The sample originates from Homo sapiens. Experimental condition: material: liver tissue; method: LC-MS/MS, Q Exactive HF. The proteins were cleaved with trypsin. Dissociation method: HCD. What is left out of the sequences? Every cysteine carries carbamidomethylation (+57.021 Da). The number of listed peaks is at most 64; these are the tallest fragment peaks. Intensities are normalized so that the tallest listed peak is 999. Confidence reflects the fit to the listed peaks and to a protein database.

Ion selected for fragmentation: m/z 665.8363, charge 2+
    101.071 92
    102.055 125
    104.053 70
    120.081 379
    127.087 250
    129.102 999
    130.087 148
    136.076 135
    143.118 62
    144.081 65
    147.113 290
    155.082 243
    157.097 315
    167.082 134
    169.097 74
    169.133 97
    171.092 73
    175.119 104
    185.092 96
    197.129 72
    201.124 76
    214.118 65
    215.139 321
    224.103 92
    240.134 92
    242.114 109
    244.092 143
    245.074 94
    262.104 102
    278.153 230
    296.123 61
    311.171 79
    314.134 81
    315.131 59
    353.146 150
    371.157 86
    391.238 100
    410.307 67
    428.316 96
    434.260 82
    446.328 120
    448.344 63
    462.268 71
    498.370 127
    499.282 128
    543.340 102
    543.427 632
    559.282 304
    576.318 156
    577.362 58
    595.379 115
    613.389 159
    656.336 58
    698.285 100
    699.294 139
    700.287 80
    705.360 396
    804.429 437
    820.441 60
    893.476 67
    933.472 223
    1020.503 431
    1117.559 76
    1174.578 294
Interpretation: [Carbamyl]-IGPSEVENALMK (prob. 0.99)
Mods: carbamylation on the N-terminus
Elemental formula: C56H95N15O20S
Monoisotopic mass: 1329.6599 Da
Error: -1.4 ppm
Stretches of unproven order: N8-A9
Explained peaks:
    101.071 92 unknown
    102.055 125 E immonium
    104.053 70 M immonium
    120.081 379 unknown
    127.087 250 int. GP-CO
    129.102 999 a1
    130.087 148 y1-NH3
    136.076 135 unknown
    143.118 62 unknown
    144.081 65 unknown
    147.113 290 y1
    155.082 243 int. GP
    157.097 315 b1
    167.082 134 int. PS-H2O
    169.097 74 unknown
    169.133 97 unknown
    171.092 73 unknown
    175.119 104 unknown
    185.092 96 int. PS
    197.129 72 unknown
    201.124 76 unknown
    214.118 65 b2
    215.139 321 unknown
    224.103 92 int. GPS-H2O
    240.134 92 unknown
    242.114 109 int. GPS
    244.092 143 int. EN
    245.074 94 unknown
    262.104 102 unknown
    278.153 230 y2
    296.123 61 int. PSE-H2O
    311.171 79 b3
    314.134 81 int. PSE
    315.131 59 int. ENA
    353.146 150 unknown
    371.157 86 int. GPSE
    391.238 100 y3
    410.307 67 unknown
    428.316 96 unknown
    434.260 82 unknown
    446.328 120 unknown
    448.344 63 unknown
    462.268 71 unknown
    498.370 127 unknown
    499.282 128 unknown
    543.340 102 unknown
    543.427 632 unknown
    559.282 304 y10^2+
    576.318 156 y5
    577.362 58 unknown
    595.379 115 unknown
    613.389 159 unknown
    656.336 58 unknown
    698.285 100 unknown
    699.294 139 unknown
    700.287 80 unknown
    705.360 396 y6
    804.429 437 y7
    820.441 60 unknown
    893.476 67 unknown
    933.472 223 y8
    1020.503 431 y9
    1117.559 76 y10
    1174.578 294 y11